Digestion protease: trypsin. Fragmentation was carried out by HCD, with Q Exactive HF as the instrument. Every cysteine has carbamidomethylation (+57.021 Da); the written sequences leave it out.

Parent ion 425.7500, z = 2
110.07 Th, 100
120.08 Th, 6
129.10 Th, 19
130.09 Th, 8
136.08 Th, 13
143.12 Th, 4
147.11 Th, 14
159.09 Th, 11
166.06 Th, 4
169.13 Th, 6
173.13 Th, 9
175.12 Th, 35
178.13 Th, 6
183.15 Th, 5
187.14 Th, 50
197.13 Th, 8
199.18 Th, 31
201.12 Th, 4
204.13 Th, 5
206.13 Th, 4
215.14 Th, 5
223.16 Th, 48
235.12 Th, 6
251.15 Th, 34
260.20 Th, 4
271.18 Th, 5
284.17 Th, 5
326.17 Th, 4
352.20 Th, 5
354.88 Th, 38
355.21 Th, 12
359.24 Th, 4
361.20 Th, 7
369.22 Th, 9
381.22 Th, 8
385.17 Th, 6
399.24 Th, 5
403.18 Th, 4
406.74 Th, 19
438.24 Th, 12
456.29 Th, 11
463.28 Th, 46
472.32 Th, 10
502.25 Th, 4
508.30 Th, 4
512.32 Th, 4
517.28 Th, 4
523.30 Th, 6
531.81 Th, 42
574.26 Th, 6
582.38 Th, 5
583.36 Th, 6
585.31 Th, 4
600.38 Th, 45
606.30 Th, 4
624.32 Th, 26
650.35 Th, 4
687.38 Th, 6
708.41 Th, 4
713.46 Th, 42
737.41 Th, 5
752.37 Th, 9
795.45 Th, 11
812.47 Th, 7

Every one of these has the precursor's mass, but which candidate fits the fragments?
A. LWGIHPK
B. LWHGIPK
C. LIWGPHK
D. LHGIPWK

C, peptide LIWGPHK. Matching b and y ions: 3 for A, 2 for B, 6 for C and 3 for D.

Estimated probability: 99%
Annotated peaks: imm H (110.07) | y1-H2O (129.10) | y1-NH3 (130.09) | y1 (147.11) | imm W (159.09) | a2 (199.18) | y2 (284.17) | y3 (381.22) | y4 (438.24) | y5 (624.32) | y6 (737.41)